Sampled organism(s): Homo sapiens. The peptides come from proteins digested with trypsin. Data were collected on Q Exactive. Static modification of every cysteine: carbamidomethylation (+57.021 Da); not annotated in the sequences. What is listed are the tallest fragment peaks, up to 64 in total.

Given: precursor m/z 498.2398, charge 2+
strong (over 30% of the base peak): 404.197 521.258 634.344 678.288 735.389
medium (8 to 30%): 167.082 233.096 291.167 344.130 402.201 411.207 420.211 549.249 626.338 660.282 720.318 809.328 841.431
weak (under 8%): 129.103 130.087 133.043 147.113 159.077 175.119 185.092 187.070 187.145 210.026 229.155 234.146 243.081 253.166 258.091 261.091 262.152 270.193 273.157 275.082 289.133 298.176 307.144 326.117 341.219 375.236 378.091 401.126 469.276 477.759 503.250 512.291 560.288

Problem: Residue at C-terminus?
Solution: It is lysine (K).

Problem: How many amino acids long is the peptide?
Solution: It contains 9 residues.

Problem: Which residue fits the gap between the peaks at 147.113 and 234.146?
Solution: The spacing comes out at 87.033. That corresponds to serine (S), residue mass 87.032.

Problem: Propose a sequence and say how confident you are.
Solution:
- EMTLTEGSK (confidence 99%)

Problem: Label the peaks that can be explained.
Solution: 129.103: y1-H2O | 130.087: y1-NH3 | 147.113: y1 | 159.077: EG-CO internal | 187.070: EG internal | 233.096: a2 | 234.146: y2 | 243.081: b2-H2O | 261.091: b2 | 273.157: y3-H2O | 291.167: y3 | 344.130: b3-H2O | 402.201: y4-H2O | 420.211: y4 | 503.250: y5-H2O | 521.258: y5 | 634.344: y6 | 735.389: y7

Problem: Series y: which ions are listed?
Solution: y1, y2, y3, y4, y5, y6 and y7.

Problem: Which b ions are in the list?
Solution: b2.

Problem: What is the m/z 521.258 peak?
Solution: That's y5 at m/z 521.258, in other words the last 5 residues (TEGSK), charge 1+.